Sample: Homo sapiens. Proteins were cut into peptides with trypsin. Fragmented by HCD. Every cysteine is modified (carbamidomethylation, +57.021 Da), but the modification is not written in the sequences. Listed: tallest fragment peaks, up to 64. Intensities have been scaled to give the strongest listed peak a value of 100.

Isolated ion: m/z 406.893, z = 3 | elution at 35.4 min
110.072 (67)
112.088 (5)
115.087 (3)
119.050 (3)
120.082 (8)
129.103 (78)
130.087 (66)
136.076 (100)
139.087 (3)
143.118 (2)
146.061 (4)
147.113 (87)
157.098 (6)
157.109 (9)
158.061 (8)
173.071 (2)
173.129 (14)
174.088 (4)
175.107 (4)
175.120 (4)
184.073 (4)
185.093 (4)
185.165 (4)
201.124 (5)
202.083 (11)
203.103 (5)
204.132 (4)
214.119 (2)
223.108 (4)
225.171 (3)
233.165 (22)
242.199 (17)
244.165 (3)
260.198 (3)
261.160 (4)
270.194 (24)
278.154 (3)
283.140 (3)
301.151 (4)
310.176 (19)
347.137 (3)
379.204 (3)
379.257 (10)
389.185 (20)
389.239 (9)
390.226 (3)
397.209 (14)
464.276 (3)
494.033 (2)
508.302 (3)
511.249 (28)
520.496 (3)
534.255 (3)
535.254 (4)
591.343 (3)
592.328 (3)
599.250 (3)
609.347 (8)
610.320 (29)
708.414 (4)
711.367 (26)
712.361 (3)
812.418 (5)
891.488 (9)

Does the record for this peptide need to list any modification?
Modifications to report: none.

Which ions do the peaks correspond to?
147.113 is y1, 310.176 is y2, 397.209 is y3, 511.249 is y4, 610.320 is y5, 711.367 is y6, 812.418 is y7, 270.194 is b2, 204.132 is b3^2, 508.302 is b4, 609.347 is b5, 708.414 is b6, 129.103 is y1-H2O, 130.087 is y1-NH3, 389.239 is b3-H2O, 390.226 is b3-NH3, 591.343 is b5-H2O, 592.328 is b5-NH3, 891.488 is b8-H2O, 242.199 is a2, 379.257 is a3, 173.129 is int. TV-CO, 174.088 is int. NS-CO, 175.107 is int. TT-CO, 184.073 is int. NS-H2O, 185.093 is int. TT-H2O, 201.124 is int. TV, 202.083 is int. NS, 203.103 is int. TT, 214.119 is int. VN, 283.140 is int. VNS-H2O, 301.151 is int. VNS, 110.072 is imm. H, 112.088 is imm. R-NH3, 136.076 is imm. Y

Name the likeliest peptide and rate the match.
1. RIHTTVNSYK (0.99)

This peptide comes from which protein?
Zinc finger protein 724 (ZNF724, A8MTY0), residues 190 to 199.

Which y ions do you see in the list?
y1, y2, y3, y4, y5, y6 and y7.

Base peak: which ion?
m/z 136.076 represents imm. Y, namely the immonium ion of tyrosine.